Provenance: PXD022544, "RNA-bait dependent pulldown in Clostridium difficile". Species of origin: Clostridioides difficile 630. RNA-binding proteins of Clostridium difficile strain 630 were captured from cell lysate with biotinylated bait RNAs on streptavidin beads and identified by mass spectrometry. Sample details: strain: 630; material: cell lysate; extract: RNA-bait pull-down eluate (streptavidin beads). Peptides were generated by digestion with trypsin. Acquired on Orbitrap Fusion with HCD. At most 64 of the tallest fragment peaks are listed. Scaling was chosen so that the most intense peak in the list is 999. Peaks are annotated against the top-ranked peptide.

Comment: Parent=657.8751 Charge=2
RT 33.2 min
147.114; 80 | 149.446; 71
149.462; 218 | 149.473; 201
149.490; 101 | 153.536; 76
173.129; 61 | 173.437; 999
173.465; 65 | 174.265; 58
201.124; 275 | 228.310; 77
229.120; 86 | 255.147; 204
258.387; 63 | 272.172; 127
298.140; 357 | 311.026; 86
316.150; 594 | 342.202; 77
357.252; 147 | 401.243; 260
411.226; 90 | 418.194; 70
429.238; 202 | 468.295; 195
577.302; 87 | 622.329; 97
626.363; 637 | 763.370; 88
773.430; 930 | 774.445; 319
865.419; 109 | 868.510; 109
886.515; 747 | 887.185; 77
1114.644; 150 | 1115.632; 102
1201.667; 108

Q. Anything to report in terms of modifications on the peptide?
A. No reportable modification.

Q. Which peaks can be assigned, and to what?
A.
272.172 y2
468.295 y4
626.363 y6
773.430 y7
886.515 y8
1114.644 y10
1201.667 y11
201.124 b2
316.150 b3
429.238 b4
255.147 y2-NH3
868.510 y8-H2O
298.140 b3-H2O
411.226 b4-H2O
173.129 a2
401.243 a4
229.120 internal DI
342.202 internal DIL

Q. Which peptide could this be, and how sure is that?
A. LSDILFGTPVPR (0.99)

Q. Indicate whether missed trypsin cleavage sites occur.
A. It has none.